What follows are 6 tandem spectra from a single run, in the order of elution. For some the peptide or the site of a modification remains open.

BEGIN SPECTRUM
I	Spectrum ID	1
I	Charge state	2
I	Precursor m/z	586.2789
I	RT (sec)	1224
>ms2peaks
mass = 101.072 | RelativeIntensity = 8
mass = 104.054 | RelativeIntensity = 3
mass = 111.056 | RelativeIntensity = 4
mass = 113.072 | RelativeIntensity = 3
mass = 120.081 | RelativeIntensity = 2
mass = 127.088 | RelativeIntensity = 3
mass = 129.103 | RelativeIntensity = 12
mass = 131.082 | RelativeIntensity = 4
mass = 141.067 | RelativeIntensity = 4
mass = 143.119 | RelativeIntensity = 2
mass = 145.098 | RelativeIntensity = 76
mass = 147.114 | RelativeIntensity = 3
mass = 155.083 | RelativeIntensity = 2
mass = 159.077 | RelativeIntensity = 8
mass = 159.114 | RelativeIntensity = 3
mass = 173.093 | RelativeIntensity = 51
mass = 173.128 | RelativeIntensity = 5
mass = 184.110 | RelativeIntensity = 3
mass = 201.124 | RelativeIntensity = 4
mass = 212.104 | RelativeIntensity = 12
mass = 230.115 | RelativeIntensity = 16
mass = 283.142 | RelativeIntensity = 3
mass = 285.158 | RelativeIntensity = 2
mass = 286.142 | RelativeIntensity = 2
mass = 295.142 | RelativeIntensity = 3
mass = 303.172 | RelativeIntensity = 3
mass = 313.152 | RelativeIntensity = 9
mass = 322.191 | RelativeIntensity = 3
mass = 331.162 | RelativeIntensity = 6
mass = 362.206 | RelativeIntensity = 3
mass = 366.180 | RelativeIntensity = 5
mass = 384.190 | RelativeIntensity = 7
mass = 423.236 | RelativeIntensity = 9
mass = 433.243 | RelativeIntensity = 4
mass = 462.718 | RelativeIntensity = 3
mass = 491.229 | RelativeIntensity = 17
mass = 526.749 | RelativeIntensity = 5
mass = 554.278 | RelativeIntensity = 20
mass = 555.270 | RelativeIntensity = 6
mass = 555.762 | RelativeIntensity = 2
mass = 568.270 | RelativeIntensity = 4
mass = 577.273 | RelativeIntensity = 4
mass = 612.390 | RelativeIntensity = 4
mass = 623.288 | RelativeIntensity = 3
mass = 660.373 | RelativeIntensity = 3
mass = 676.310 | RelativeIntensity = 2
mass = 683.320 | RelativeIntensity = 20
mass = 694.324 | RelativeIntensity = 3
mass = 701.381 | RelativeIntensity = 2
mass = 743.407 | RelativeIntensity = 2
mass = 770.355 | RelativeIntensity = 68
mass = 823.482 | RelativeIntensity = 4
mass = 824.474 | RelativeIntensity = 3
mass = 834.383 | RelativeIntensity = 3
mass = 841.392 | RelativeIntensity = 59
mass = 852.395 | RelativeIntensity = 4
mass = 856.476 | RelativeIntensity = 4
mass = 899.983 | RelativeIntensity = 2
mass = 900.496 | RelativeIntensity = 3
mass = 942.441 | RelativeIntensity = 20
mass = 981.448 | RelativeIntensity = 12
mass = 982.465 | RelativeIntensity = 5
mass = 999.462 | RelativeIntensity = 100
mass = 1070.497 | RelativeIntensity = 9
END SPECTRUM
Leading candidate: unidentified

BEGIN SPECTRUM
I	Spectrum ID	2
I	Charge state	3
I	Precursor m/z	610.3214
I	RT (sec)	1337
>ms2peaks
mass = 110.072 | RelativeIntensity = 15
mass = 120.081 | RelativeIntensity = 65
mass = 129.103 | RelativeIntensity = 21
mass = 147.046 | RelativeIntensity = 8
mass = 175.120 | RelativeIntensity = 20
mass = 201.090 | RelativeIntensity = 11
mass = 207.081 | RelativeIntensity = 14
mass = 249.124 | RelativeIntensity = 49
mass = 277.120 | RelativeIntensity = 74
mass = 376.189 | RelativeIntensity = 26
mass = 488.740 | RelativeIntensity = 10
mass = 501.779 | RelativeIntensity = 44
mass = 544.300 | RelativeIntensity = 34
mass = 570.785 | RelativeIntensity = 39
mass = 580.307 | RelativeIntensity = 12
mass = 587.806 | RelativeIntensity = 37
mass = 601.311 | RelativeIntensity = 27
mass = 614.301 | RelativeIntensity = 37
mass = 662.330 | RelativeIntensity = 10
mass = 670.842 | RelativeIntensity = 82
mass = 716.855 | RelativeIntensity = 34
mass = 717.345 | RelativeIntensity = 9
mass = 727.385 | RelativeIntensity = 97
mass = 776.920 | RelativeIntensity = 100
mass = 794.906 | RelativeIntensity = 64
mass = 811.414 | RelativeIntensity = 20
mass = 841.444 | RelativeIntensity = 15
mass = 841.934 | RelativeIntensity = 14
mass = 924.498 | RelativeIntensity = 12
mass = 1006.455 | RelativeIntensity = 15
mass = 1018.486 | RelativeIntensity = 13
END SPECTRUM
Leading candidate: FEVIISPHEGEPYRR (0.99)
Precursor error: +8.5 ppm
Identified fragments: 110.072 H immonium | 120.081 F immonium | 175.120 y1 | 249.124 a2 | 277.120 b2 | 376.189 b3 | 570.785 y9^2+ | 614.301 y10^2+ | 662.330 y11-NH3^2+ | 670.842 y11^2+ | 727.385 y12^2+ | 776.920 y13^2+ | 841.444 y14^2+

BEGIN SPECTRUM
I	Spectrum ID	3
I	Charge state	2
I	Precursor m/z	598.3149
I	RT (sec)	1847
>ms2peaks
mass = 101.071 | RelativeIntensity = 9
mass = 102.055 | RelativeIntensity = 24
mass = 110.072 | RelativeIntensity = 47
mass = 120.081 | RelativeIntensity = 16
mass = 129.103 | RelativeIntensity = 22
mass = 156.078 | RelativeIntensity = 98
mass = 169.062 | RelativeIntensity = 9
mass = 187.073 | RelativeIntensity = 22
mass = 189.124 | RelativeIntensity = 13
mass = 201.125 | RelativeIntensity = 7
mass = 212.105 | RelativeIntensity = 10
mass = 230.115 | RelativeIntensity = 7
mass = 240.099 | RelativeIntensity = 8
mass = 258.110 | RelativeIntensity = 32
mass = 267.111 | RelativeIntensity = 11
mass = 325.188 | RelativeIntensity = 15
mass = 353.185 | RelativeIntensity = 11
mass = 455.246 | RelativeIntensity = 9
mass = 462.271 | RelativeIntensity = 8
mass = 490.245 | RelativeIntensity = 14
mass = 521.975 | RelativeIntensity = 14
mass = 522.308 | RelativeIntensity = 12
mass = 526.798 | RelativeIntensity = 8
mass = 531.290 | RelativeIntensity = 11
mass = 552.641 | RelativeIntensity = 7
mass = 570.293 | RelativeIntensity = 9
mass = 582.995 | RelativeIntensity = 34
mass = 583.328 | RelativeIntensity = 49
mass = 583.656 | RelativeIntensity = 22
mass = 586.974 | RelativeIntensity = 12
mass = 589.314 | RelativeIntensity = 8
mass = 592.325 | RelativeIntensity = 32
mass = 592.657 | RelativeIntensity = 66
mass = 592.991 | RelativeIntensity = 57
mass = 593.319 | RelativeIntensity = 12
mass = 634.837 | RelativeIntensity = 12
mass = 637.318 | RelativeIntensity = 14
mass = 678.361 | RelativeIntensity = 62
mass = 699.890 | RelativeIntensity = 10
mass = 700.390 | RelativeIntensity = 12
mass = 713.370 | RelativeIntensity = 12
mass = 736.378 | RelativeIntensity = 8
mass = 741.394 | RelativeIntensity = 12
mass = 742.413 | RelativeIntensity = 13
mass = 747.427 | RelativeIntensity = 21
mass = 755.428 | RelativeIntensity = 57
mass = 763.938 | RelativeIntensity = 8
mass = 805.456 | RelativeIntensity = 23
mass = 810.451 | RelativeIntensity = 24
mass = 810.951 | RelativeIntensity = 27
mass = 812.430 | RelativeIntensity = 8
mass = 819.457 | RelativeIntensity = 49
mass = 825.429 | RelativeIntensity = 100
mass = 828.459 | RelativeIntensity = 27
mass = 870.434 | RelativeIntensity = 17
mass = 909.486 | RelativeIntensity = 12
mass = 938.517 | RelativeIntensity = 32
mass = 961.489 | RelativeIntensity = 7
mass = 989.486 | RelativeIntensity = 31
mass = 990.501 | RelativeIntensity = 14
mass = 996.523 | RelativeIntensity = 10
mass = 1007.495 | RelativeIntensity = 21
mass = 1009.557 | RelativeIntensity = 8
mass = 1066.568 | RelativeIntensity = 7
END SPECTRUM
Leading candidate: no reliable match

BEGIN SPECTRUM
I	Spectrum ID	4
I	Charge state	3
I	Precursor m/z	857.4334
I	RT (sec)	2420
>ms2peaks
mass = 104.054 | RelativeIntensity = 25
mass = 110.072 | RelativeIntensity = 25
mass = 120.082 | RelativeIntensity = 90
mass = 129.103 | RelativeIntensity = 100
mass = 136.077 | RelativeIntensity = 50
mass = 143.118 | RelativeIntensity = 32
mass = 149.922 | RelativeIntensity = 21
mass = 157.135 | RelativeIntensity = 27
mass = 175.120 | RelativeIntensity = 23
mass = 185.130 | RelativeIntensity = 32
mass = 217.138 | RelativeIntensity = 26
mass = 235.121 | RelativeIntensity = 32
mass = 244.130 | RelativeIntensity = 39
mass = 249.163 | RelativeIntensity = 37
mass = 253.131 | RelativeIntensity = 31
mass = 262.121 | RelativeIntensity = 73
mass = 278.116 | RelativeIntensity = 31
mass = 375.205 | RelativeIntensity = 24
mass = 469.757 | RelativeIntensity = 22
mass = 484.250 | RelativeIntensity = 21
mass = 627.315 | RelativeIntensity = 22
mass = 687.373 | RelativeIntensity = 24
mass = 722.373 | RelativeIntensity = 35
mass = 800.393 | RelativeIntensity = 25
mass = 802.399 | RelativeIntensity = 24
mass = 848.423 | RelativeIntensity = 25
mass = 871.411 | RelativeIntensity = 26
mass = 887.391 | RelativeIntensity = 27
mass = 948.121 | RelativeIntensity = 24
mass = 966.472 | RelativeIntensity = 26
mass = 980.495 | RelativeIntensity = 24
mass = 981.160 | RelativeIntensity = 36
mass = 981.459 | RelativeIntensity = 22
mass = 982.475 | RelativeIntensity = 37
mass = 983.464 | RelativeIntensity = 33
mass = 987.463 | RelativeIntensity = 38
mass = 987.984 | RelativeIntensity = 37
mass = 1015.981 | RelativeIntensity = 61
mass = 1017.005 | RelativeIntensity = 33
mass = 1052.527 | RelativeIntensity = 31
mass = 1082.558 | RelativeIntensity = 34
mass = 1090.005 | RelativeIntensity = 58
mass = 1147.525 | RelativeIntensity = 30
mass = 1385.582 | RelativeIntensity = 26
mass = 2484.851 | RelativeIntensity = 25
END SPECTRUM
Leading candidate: no confident match

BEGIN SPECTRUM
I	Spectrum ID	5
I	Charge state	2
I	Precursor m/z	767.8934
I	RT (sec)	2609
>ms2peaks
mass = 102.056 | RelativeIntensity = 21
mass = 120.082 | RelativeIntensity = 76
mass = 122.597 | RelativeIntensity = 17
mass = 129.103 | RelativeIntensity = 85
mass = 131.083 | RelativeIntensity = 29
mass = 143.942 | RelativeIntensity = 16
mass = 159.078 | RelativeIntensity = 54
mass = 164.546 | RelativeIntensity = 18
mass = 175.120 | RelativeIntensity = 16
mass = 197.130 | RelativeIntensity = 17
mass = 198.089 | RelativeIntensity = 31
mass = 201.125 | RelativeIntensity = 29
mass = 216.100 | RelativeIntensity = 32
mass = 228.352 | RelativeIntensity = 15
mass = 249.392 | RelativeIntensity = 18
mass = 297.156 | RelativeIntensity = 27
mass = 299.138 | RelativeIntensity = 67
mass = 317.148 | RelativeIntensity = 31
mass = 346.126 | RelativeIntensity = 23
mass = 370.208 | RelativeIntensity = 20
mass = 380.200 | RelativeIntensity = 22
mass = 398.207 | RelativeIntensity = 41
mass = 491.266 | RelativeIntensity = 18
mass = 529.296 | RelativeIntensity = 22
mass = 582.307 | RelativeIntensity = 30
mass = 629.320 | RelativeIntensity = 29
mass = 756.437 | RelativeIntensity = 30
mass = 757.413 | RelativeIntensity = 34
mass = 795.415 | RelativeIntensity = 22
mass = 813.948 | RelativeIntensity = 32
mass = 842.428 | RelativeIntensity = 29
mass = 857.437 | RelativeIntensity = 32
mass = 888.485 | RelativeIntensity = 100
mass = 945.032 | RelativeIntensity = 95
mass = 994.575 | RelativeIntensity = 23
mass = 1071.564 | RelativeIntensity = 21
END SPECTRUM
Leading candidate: none found

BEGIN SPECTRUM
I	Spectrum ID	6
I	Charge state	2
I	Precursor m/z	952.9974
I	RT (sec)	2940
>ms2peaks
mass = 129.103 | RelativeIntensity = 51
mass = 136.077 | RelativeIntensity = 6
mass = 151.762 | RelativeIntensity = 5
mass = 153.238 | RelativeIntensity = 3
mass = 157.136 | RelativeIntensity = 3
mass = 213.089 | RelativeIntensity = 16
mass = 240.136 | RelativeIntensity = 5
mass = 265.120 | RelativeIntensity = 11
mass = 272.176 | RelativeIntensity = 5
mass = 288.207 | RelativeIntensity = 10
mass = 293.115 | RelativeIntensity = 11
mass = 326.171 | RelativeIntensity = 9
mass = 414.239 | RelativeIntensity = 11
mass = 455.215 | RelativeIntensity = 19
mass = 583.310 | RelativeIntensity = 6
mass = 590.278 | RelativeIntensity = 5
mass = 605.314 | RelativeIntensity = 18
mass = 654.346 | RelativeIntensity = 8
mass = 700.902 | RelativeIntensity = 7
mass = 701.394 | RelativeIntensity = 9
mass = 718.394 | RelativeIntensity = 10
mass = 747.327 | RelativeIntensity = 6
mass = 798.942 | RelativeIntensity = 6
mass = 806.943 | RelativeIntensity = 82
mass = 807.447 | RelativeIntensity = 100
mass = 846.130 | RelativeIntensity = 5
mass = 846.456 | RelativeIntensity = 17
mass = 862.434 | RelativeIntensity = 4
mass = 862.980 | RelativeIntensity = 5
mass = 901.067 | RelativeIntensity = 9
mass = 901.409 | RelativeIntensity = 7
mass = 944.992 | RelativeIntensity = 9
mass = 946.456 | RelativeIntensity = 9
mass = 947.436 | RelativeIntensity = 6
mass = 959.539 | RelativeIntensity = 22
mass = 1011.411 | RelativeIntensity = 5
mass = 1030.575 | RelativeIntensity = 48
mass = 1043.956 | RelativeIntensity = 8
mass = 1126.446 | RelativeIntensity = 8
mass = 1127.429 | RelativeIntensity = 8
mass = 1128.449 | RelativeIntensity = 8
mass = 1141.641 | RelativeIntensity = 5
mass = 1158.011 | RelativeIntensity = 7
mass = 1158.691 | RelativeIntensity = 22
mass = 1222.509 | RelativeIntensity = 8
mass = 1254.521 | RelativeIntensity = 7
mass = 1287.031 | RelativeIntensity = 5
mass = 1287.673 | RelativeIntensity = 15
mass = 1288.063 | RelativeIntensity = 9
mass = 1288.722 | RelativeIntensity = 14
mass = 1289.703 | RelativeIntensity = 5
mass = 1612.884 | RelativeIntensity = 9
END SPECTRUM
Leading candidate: unassigned

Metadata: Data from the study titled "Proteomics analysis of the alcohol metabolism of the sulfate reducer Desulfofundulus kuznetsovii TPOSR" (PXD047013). The sample comes from Desulfofundulus sp. TPOSR. The proteins underwent trypsin digestion. For these measurements the instrument was Orbitrap Exploris 480 and fragmentation was done by HCD.